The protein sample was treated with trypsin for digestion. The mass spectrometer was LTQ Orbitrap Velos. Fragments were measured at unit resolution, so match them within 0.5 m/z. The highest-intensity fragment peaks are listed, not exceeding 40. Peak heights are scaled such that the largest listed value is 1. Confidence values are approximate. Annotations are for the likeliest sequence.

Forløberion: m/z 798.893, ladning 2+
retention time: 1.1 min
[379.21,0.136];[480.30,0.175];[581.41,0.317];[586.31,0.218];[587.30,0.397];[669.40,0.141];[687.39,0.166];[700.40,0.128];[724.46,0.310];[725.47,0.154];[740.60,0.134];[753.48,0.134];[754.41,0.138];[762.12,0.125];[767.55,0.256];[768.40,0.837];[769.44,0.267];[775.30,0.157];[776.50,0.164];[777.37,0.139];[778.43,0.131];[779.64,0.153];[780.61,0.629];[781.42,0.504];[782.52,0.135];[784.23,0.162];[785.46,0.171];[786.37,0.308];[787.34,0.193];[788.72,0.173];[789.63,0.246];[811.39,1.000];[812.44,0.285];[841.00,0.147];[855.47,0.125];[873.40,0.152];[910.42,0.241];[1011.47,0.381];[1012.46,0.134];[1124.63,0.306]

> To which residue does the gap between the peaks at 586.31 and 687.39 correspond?
Gap: 101.08 | Match: threonine (T) | Residue mass: 101.05

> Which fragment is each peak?
ion	m/z
y3+	379.21
y4+	480.30
y5+	581.41
b6+	586.31
b7-H2O+	669.40
b7+	687.39
y6+	724.46
y6+ M+1	725.47
b8-H2O+	768.40
b8+	786.37
b8+ M+1	787.34
y7+	811.39
y7+ M+1	812.44
b9-H2O+	855.47
b9+	873.40
y8+	910.42
y9+	1011.47
y9+ M+1	1012.46
y10+	1124.63

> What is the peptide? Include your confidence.
DAQSALTVSE(me)TTFGR
Reliability: 0.90

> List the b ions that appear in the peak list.
b6, b7, b8 and b9.

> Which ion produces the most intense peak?
Ion: y7+. m/z: 811.39. Corresponds to the last 7 residues (SETTFGR), charge 1+.

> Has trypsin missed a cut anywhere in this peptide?
None.

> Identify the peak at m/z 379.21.
m/z 379.21 is assigned as y3+, that is, the last 3 residues (FGR), charge 1+.